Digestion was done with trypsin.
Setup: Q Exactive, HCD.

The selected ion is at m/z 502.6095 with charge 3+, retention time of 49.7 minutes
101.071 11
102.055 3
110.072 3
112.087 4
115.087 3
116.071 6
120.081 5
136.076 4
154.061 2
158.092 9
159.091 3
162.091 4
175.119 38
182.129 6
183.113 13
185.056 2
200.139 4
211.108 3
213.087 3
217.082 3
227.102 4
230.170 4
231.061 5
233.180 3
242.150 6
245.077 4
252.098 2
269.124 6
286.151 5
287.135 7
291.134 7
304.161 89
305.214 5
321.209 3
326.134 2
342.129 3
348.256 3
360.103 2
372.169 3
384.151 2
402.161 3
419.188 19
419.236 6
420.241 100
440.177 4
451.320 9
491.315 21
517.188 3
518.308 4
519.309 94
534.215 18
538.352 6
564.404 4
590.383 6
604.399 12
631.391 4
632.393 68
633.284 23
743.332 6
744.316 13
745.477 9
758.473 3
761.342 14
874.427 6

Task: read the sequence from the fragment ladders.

The precursor ion (m/z 502.6095, charge 3+) has a neutral mass of 1504.807 Da.

y series, read from the C-terminus, starting from water plus a proton (19.018):
y1 175.119: +156.101 = R
y2 304.161: +129.042 = E
y3 419.188: +115.027 = D
y4 534.215: +115.027 = D
y5 633.284: +99.069 = V
y6 761.342: +128.058 = Q
y7 874.427: +113.085 = L/I
Spacing between the final y ion and MH+: 631.39 = residues not identified by this step

b ladder, starting at 1.007 for a proton, read from the N-terminus:
b1 420.241: +419.234 = D with the terminal +304.21
b2 519.309: +99.068 = V
b3 632.393: +113.084 = L/I
b4 745.477: +113.084 = L/I

With a calculated mass of 1504.806 Da, (tmtpro)-DVLLQVDDER is the matched peptide. The steps do not tell L from I, so the letters chosen there are not shown by the ladders.

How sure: confident, 99%
Identified fragments: y1 (175.119), y2 (304.161), y3 (419.188), y4 (534.215), y5 (633.284), y6 (761.342), y7 (874.427), b1 (420.241), b2 (519.309), b3 (632.393), b4 (745.477), y1-NH3 (158.092), y2-H2O (286.151), y2-NH3 (287.135), y3-NH3 (402.161), y4-NH3 (517.188), y6-H2O (743.332), y6-NH3 (744.316), y6-H2O++ (372.169), a2 (491.315), a3 (604.399), DE-CO internal (217.082), DD internal (231.061), LQ internal (242.150), DE internal (245.077), DDE internal (360.103), Q immonium (101.071), E immonium (102.055), R-NH3 immonium (112.087), intact tag (305.214)